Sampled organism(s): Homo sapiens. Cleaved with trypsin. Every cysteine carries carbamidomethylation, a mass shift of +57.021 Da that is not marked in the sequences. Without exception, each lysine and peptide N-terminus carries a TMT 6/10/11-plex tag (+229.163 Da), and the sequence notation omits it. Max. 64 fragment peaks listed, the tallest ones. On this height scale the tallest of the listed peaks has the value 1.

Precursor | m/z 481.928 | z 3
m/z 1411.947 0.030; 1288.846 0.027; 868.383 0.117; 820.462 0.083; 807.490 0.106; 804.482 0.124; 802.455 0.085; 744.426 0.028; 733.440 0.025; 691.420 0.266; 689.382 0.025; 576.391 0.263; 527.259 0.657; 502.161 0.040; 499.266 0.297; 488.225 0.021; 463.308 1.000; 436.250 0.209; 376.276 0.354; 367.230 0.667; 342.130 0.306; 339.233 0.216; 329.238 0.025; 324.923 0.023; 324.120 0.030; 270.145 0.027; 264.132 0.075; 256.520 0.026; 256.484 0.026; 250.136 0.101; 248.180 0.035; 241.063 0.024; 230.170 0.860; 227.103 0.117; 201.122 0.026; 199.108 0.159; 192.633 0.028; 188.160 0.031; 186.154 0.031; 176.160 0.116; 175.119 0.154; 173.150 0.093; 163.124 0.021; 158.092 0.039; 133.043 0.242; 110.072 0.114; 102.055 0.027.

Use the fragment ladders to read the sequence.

For the precursor at m/z 481.928 in charge state 3+, the neutral mass is 1442.762 Da.

y ions: C-terminus first, starting mass water plus a proton (19.018):
y1 376.276: +357.258 = K(+229.16)
y2 463.308: +87.032 = S
y3 576.391: +113.083 = L/I
y4 691.420: +115.029 = D
y5 820.462: +129.042 = E
How far from the last y ion to MH+? 623.31 = an unassigned stretch

With a proton (1.007) as the starting point, the b ladder from the N-terminus reads:
b1 367.230: +366.223 = H with the terminal +229.16
b2 527.259: +160.029 = C(+57.02)
b(n) 868.383: +341.124 = an unassigned stretch
From the last b ion to the whole peptide (MH+, less water): 557.38 = an unassigned stretch

b 527.259 plus y 820.462 differs from the neutral mass plus two protons by 97.06 = P

Spectrum assigned to HCPEDISK (calc. 1442.759 Da). The steps do not tell L from I, so the letters chosen there are not shown by the ladders.

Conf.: 99%
Matched peaks: [(102.055, "Imm-E"), (110.072, "Imm-H"), (133.043, "Imm-C(cam)"), (199.108, "int(PE-CO)"), (201.122, "int(IS)"), (227.103, "int(PE)"), (230.170, "whole tag"), (264.132, "b_2 2+"), (324.120, "int(PED-H2O)"), (339.233, "a_1"), (342.130, "int(PED)"), (367.230, "b_1"), (376.276, "y_1"), (463.308, "y_2"), (499.266, "a_2"), (502.161, "int(CPED)"), (527.259, "b_2"), (576.391, "y_3"), (691.420, "y_4"), (802.455, "y_5-H2O"), (820.462, "y_5"), (868.383, "b_5")]